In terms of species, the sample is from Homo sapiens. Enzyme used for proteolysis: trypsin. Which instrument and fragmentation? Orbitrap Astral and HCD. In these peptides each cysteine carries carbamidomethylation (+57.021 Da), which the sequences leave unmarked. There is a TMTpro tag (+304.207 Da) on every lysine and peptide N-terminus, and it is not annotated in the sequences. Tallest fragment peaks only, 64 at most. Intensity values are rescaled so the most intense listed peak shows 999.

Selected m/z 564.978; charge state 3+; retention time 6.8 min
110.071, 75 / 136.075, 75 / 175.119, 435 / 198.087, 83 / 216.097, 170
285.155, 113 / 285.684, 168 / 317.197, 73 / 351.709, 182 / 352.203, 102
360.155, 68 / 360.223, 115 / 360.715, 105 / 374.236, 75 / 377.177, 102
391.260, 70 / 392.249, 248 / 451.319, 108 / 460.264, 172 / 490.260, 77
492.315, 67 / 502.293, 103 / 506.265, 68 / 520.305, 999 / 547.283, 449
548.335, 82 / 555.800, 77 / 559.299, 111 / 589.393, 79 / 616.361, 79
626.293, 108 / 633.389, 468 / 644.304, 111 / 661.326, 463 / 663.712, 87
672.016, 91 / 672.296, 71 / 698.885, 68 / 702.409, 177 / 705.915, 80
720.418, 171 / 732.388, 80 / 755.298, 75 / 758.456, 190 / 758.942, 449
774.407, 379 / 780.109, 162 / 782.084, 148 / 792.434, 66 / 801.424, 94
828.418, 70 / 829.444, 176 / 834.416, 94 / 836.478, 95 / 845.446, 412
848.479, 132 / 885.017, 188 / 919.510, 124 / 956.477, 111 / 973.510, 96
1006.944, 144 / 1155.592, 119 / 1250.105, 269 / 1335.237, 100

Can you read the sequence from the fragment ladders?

Precursor: m/z 564.978; charge: 3+; neutral mass: 1691.912 Da.

y series read C-terminus first; origin at water plus a proton (19.018):
y1 175.119: +156.101 = R
y3 377.177: +202.058 = maybe A + M, or D + S; order not shown
y4 490.260: +113.083 = L/I
y5 547.283: +57.023 = G
y6 661.326: +114.043 = N
y7 774.407: +113.081 = L/I
y8 845.446: +71.039 = A
y9 973.510: +128.064 = Q
From: last y ion; to: whole peptide (MH+); difference: 719.41 = an open gap

b-ion series, N-terminus onward, starting at 1.007 (a proton):
b1 392.249: +391.242 = S with the terminal +304.21
b2 520.305: +128.056 = Q
b3 633.389: +113.084 = L/I
b4 720.418: +87.029 = S
b5 848.479: +128.061 = Q
b6 919.510: +71.031 = A

These steps get as far as SQLSQALNGL[202.058]R, leaving the gaps open. Leu and Ile weigh the same, so both are written L.

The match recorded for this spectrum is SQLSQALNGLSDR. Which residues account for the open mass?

SD weighs 202.059, for the gap of 202.058.
The peptide's calculated mass is 1691.913 Da.

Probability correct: 0.99
Peak identities: 175.119 y1 | 198.087 internal SQ-H2O | 216.097 internal SQ | 285.155 internal LNG | 360.155 y3-NH3 | 377.177 y3 | 392.249 b1 | 490.260 y4 | 492.315 a2 | 502.293 b2-H2O | 520.305 b2 | 547.283 y5 | 559.299 precursor-NH3+++ | 616.361 b3-NH3 | 633.389 b3 | 644.304 y6-NH3 | 661.326 y6 | 702.409 b4-H2O | 720.418 b4 | 774.407 y7 | 828.418 y8-NH3 | 845.446 y8 | 848.479 b5 | 919.510 b6 | 956.477 y9-NH3 | 973.510 y9